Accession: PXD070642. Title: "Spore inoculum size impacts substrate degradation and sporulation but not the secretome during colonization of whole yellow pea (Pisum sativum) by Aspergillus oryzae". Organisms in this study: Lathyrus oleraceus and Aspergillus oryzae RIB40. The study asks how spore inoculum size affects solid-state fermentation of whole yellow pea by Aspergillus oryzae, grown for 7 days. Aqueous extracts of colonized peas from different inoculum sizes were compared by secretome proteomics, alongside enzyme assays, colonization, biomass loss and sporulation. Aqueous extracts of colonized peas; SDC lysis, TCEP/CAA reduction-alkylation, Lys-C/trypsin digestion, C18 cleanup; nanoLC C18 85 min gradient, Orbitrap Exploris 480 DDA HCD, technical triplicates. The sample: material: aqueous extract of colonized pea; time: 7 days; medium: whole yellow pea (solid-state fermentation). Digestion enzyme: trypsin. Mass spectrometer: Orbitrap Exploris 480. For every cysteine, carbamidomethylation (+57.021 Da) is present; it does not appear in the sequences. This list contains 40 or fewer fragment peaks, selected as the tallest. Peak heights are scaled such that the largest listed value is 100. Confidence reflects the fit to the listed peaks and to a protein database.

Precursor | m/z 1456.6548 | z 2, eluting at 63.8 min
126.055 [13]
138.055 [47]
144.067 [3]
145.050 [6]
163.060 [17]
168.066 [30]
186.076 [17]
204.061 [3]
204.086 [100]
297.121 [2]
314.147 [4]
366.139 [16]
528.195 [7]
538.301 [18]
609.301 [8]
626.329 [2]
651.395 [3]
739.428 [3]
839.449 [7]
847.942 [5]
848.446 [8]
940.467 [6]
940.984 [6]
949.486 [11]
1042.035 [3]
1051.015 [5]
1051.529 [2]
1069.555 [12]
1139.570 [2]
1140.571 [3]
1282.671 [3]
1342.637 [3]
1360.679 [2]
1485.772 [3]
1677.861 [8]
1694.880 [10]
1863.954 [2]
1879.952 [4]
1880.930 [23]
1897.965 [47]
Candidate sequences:
1. QGQVN[Glycan:HexNAc2Hex5]VTETSLPFFK as its M+1 isotope | 0.90
Modified residues: an N-glycan of composition HexNAc2Hex5 on N5 | Formula: C123H195N21O59 | Theoretical neutral mass: 2910.2904 Da | Share of listed intensity explained: 77% | Protein: glucan 1,4-alpha-glucosidase (AO090003000321, Q2ULP9) | Protein positions: 365-379 | Organism: Aspergillus oryzae
Fragment matches:
ion	m/z
HexNAc	204.086
Y1	1897.965
HexNAc fragment	138.055
HexNAc-2H2O	168.066
y4	538.301
HexNAc-H2O	186.076
HexHexNAc	366.139
y9	1069.555
Y1^2	949.486
Y0	1694.880
b6-NH3	609.301
Y0^2+i	848.446
Hex2HexNAc	528.195
Y0^2	847.942
Y2^2	1051.015
b3	314.147
y11	1282.671
HexNAc fragment	144.067
b11-NH3	1140.571
y5	651.395
y9-H2O	1051.529
b3-NH3	297.121
b11-H2O	1139.570
b6	626.329